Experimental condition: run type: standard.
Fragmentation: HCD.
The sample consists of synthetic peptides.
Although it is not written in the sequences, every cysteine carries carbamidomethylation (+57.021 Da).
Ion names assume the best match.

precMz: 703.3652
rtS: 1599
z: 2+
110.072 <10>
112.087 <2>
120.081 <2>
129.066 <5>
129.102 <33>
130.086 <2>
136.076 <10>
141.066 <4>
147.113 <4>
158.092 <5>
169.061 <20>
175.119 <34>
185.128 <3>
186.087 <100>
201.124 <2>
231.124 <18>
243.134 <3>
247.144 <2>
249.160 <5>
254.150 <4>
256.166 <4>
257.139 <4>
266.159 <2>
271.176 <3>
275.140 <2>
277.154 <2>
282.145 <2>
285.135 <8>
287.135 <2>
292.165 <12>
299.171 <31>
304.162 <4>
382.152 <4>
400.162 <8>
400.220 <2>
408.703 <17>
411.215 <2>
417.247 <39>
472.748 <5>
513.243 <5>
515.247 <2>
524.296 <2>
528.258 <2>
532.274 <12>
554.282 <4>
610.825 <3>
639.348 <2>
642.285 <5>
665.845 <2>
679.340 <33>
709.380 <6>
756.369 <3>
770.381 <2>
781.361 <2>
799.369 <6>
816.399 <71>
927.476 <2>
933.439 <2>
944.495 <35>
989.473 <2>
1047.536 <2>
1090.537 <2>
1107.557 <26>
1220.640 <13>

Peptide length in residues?
11 residues.

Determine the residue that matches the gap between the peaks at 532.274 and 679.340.
The residue matching the gap of 147.066 is phenylalanine (F), residue mass 147.068.

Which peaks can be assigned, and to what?
- 110.07: immonium H
- 112.09: immonium R-NH3
- 120.08: immonium F
- 136.08: immonium Y
- 158.09: a2
- 169.06: b2-NH3
- 175.12: y1
- 186.09: b2
- 243.13: int(LE)
- 249.16: int(LY-CO)
- 257.14: int(HF-CO)
- 266.16: int(KH)
- 271.18: a3
- 277.15: int(LY)
- 282.15: b3-NH3
- 285.14: int(HF)
- 287.14: y2-NH3
- 292.17: int(YK)
- 299.17: b3
- 304.16: y2
- 400.16: int(HFD)
- 400.22: y3-NH3
- 408.70: y6++
- 417.25: y3
- 472.75: y7++
- 513.24: int(HFDL)
- 515.25: y4-NH3
- 528.26: int(KHFD)
- 532.27: y4
- 554.28: y8++
- 610.83: y9++
- 665.85: y10-H2O++
- 679.34: y5
- 709.38: b6-H2O
- 799.37: y6-NH3
- 816.40: y6
- 927.48: y7-NH3
- 944.50: y7
- 1090.54: y8-NH3
- 1107.56: y8
- 1220.64: y9

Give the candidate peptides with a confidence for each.
GQLYKHFDLER [99%]

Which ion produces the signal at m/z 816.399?
Identity of m/z 816.399: y6 - the last 6 residues (HFDLER), charge 1+.

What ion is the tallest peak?
The signal at m/z 186.087 is annotated b2: the first 2 residues (GQ), charge 1+.

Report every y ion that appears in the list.
y1, y2, y3, y4, y5, y6, y7, y8 and y9.